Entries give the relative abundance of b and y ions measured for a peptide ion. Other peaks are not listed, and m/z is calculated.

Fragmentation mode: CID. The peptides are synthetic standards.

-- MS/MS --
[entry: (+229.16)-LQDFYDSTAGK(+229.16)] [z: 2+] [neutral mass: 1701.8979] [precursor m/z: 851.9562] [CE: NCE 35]
Peak m/z,I,Ion
343.25,13,b1
376.28,7,y1
433.30,16,y2
471.31,12,b2
504.33,12,y3
586.34,94,b3
605.38,7,y4
692.41,100,y5
733.41,16,b4
807.44,17,y6
896.47,12,b5
970.50,18,y7
1011.50,93,b6
1098.53,6,b7
1117.57,84,y8
1199.58,5,b8
1232.60,17,y9
1270.62,8,b9
1327.64,6,b10
1360.66,13,y10

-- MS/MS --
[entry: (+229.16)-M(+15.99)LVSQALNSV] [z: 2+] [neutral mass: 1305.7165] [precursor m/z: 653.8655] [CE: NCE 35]
Peak m/z,I,Ion
205.12,6,y2
319.16,24,y3
377.21,3,b1
432.25,12,y4
490.29,6,b2
503.28,21,y5
589.36,88,b3
631.34,24,y6
676.39,12,b4
718.37,52,y7
804.45,39,b5
817.44,3,y8
875.49,58,b6
988.57,100,b7
1102.61,21,b8

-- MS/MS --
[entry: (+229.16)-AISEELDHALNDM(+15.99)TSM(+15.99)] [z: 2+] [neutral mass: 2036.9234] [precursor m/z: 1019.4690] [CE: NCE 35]
Peak m/z,I,Ion
414.29,2,b2
501.32,2,b3
562.79,3,b8(2+)
598.31,5,b9(2+)
630.37,3,b4
654.85,3,b10(2+)
711.87,3,b11(2+)
730.24,2,y6
759.41,4,b5
769.31,13,y13(2+)
843.32,10,y7
872.49,4,b6
893.43,4,b14(2+)
914.36,3,y8
936.95,6,b15(2+)
987.52,100,b7
1051.42,3,y9
1124.58,9,b8
1166.45,1,y10
1195.62,9,b9
1308.70,9,b10
1422.74,3,b11
1537.61,4,y13

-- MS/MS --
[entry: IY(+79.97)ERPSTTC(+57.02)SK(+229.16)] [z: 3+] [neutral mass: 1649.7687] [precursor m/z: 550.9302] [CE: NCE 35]
Peak m/z,I,Ion
232.16,6,y2(2+)
312.17,14,y3(2+)
321.64,1,b4(2+)
357.12,20,b2
362.70,12,y4(2+)
370.16,3,b5(2+)
376.28,65,y1
413.22,4,y5(2+)
413.68,5,b6(2+)
456.74,7,y6(2+)
463.31,100,y2
464.20,45,b7(2+)
486.16,11,b3
505.26,51,y7(2+)
514.73,61,b8(2+)
583.31,15,y8(2+)
594.74,18,b9(2+)
623.34,55,y3
638.26,16,b10(2+)
642.26,15,b4
647.83,55,y9(2+)
724.39,12,y4
739.32,6,b5
769.35,76,y10(2+)
825.43,2,y5
826.35,4,b6
927.40,6,b7
1009.52,1,y7
1028.44,2,b8

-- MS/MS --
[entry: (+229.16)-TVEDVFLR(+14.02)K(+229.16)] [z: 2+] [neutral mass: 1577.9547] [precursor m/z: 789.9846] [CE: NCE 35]
Peak m/z,I,Ion
331.22,15,b1
376.28,35,y1
430.29,11,b2
453.31,36,y5(2+)
510.82,17,y6(2+)
546.39,6,y2
559.33,20,b3
575.35,2,y7(2+)
602.35,13,b8(2+)
624.88,2,y8(2+)
659.48,5,y3
674.36,100,b4
773.42,17,b5
806.54,11,y4
905.61,90,y5
920.49,17,b6
1020.64,22,y6
1033.58,14,b7
1149.68,16,y7
1203.69,11,b8
1248.75,16,y8

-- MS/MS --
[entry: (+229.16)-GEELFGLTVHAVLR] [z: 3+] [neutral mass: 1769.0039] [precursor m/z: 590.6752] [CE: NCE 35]
Peak m/z,I,Ion
175.12,7,y1
288.20,7,y2
298.19,49,y5(2+)
347.72,14,y6(2+)
387.27,32,y3
398.25,11,y7(2+)
416.23,2,b2
454.79,11,y8(2+)
458.31,100,y4
483.30,16,y9(2+)
545.28,16,b3
556.83,23,y10(2+)
595.37,34,y5
613.37,4,y11(2+)
656.86,95,b10(2+)
658.36,61,b4
677.90,5,y12(2+)
692.38,45,b11(2+)
694.44,40,y6
741.91,23,b12(2+)
795.48,45,y7
798.45,24,b13(2+)
805.43,36,b5
862.45,59,b6
908.57,2,y8
965.59,12,y9
975.53,15,b7
1076.58,11,b8
1112.66,1,y10
1175.65,14,b9